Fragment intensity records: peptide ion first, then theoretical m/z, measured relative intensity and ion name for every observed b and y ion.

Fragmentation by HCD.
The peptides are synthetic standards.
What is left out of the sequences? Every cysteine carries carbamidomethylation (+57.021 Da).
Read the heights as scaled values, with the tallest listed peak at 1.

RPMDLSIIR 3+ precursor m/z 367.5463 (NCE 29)
175.119;0.29 (y1)
193.104;0.04 (b3++)
254.161;0.19 (b2)
288.203;0.41 (y2)
385.202;0.07 (b3)
401.287;0.29 (y3)
488.319;0.57 (y4)
500.229;1.00 (b4)
613.313;0.08 (b5)

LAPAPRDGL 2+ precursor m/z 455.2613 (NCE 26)
132.102;0.01 (y1)
185.128;0.07 (b2)
189.123;0.01 (y2)
279.156;0.01 (y5++)
282.181;0.01 (b3)
304.150;0.01 (y3)
314.674;0.01 (y6++)
353.218;0.01 (b4)
363.201;1.00 (y7++)
398.719;0.03 (y8++)
460.251;0.01 (y4)
557.304;0.25 (y5)
628.341;0.06 (y6)
725.394;0.23 (y7)
796.431;0.01 (y8)

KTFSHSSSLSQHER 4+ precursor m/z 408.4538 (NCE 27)
175.119;0.08 (y1)
221.114;0.09 (y3++)
301.158;0.18 (b5++)
304.162;0.23 (y2)
328.659;0.07 (y5++)
385.201;0.08 (y6++)
389.855;0.16 (y10+++)
418.866;0.10 (y11+++)
428.717;0.16 (y7++)
441.220;0.43 (y3)
467.888;0.57 (y12+++)
472.233;0.26 (y8++)
501.571;1.00 (y13+++)
515.749;0.38 (y9++)
531.764;0.10 (b10++)
569.279;0.20 (y4)
584.279;0.16 (y10++)
627.795;0.24 (y11++)
656.311;0.20 (y5)

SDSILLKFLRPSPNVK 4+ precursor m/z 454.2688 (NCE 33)
147.113;0.36 (y1)
203.066;0.32 (b2)
246.181;0.10 (y2)
290.098;0.03 (b3)
360.224;0.02 (y3)
395.908;0.02 (y10+++)
433.603;0.02 (y11+++)
455.777;0.05 (y8++)
457.277;0.07 (y4)
471.298;0.27 (y12+++)
508.992;0.13 (y13+++)
529.311;0.48 (y9++)
538.003;0.25 (y14+++)
576.345;0.22 (y15+++)
593.359;0.72 (y10++)
641.362;0.14 (y6)
649.901;0.77 (y11++)
706.443;1.00 (y12++)
762.985;0.08 (y13++)
797.463;0.03 (y7)
910.547;0.04 (y8)
1057.615;0.14 (y9)
1185.710;0.05 (y10)

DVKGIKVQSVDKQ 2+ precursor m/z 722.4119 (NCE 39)
147.076;0.81 (y1)
215.103;0.22 (b2)
275.171;0.80 (y2)
343.198;0.20 (b3)
390.198;0.42 (y3)
400.219;1.00 (b4)
466.264;0.04 (y8++)
478.282;0.06 (b9++)
489.267;0.07 (y4)
513.303;0.39 (b5)
576.299;0.24 (y5)
615.364;0.08 (y11++)
641.398;0.12 (b6)
664.898;0.03 (y12++)
704.357;0.10 (y6)
740.466;0.13 (b7)
803.426;0.16 (y7)
868.525;0.08 (b8)
931.521;0.21 (y8)
955.557;0.39 (b9)
1044.605;0.06 (y9)
1054.625;0.11 (b10)
1101.626;0.23 (y10)
1169.652;0.10 (b11)
1229.721;0.07 (y11)

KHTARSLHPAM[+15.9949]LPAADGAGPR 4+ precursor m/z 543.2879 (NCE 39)
165.100;0.02 (y3++)
175.119;0.38 (y1)
266.161;0.03 (b2)
272.172;0.06 (y2)
311.179;0.02 (b8+++)
329.193;0.31 (y3)
343.530;0.04 (b9+++)
367.209;0.18 (b3)
400.230;0.12 (y4)
406.206;0.13 (y9++)
416.221;0.27 (b11+++)
457.252;1.00 (y5)
466.265;0.72 (b8++)
497.258;0.04 (y15+++)
514.791;0.09 (b9++)
550.310;0.40 (b10++)
572.279;0.44 (y6)
623.827;0.53 (b11++)
643.316;0.50 (y7)
680.369;0.25 (b12++)
681.379;0.08 (b6)
714.353;0.42 (y8)
794.463;0.03 (b7)
811.406;0.40 (y9)
931.522;0.27 (b8)

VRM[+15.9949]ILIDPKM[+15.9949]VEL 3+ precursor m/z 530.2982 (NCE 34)
132.102;0.84 (y1)
202.110;0.05 (b3++)
256.177;0.05 (b2)
258.652;0.13 (b4++)
261.145;0.03 (y2)
315.194;0.13 (b5++)
366.702;0.12 (y6++)
371.736;0.02 (b6++)
403.212;0.25 (b3)
424.215;0.03 (y7++)
429.249;0.04 (b7++)
477.776;0.01 (b8++)
507.248;0.03 (y4)
516.296;1.00 (b4)
537.299;0.16 (y9++)
541.823;0.02 (b9++)
615.341;0.16 (b10++)
629.380;0.94 (b5)
635.343;0.05 (y5)
664.875;0.07 (b11++)
729.396;0.03 (b12++)
732.396;0.32 (y6)
742.464;0.31 (b6)
745.409;0.01 (y12++)
847.423;0.04 (y7)
857.491;0.80 (b7)
954.544;0.03 (b8)
960.507;0.01 (y8)
1082.639;0.16 (b9)

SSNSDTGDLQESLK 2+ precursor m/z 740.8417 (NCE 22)
147.113;0.15 (y1)
175.071;0.13 (b2)
260.197;0.09 (y2)
289.114;0.10 (b3)
347.229;0.23 (y3)
376.146;0.30 (b4)
476.271;0.27 (y4)
491.173;0.34 (b5)
592.221;0.22 (b6)
596.788;0.05 (y11++)
604.330;0.24 (y5)
649.242;0.05 (b7)
653.810;0.67 (y12++)
697.326;0.13 (y13++)
717.414;0.19 (y6)
764.269;0.09 (b8)
832.441;0.19 (y7)
877.353;0.07 (b9)
889.463;1.00 (y8)
990.510;0.87 (y9)
1005.412;0.08 (b10)
1105.537;0.76 (y10)
1134.455;0.10 (b11)
1192.569;0.63 (y11)
1221.487;0.03 (b12)
1306.612;0.13 (y12)
1334.571;0.05 (b13)

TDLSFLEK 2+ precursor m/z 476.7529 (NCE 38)
147.113;0.91 (y1)
217.082;1.00 (b2)
276.155;0.55 (y2)
389.239;0.55 (y3)
536.308;0.34 (y4)
623.340;0.63 (y5)
736.424;0.50 (y6)
851.451;0.16 (y7)

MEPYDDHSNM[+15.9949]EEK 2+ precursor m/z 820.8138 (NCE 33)
147.113;0.10 (y1)
261.090;0.20 (b2)
276.155;0.08 (y2)
358.143;0.02 (b3)
405.198;0.02 (y3)
503.201;0.01 (y8++)
521.206;0.01 (b4)
552.233;0.04 (y4)
560.714;0.07 (y9++)
642.246;0.11 (y10++)
666.276;0.04 (y5)
690.772;1.00 (y11++)
753.308;0.12 (y6)
755.294;0.03 (y12++)
890.367;0.12 (y7)
1005.394;0.09 (y8)
1120.421;0.11 (y9)
1283.484;0.06 (y10)
1365.472;0.02 (b11)
1380.537;0.15 (y11)